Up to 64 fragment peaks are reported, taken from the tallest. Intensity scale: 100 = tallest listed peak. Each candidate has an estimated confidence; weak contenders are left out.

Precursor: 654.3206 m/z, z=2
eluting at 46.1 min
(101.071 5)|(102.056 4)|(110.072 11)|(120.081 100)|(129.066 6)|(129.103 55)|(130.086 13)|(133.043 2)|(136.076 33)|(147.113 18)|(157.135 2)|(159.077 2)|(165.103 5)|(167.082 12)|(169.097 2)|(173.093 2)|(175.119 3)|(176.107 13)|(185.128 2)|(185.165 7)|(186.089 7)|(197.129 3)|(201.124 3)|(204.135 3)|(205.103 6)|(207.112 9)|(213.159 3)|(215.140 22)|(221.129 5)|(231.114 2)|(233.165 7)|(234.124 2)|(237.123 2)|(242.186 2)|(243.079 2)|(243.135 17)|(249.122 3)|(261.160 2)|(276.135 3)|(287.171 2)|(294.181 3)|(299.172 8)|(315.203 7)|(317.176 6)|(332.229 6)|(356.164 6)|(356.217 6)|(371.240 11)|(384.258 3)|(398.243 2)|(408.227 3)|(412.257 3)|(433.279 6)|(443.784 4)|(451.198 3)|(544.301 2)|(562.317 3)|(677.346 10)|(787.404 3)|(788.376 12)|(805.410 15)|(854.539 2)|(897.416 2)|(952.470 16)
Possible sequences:
1. [Gln->pyro-Glu]-QMLFQDETGKK [almost certain]
Formula: C57H90N14O19S | Precursor mass error: +3.0 ppm | Matched intensity: 55% | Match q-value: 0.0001 | Source protein: HAMP domain-containing protein (HMPREF9195_01860, A0AA87TEF3) | Protein positions: 263-273
Peak annotations: 101.07 -> imm Q; 102.06 -> imm E; 120.08 -> imm F; 129.10 -> y1-H2O; 130.09 -> y1-NH3; 147.11 -> y1; 159.08 -> internal-TG; 233.17 -> internal-LF-CO; 243.08 -> b2; 261.16 -> internal-LF; 276.14 -> internal-FQ; 287.17 -> internal-TGK; 315.20 -> y3-NH3; 332.23 -> y3; 356.16 -> b3; 433.28 -> y4; 544.30 -> y5-H2O; 562.32 -> y5; 677.35 -> y6; 787.40 -> y7-H2O; 788.38 -> y7-NH3; 805.41 -> y7; 952.47 -> y8

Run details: Sample details: material: cell pellet. The proteins had been digested by trypsin. Measurements were performed with Q Exactive as the instrument.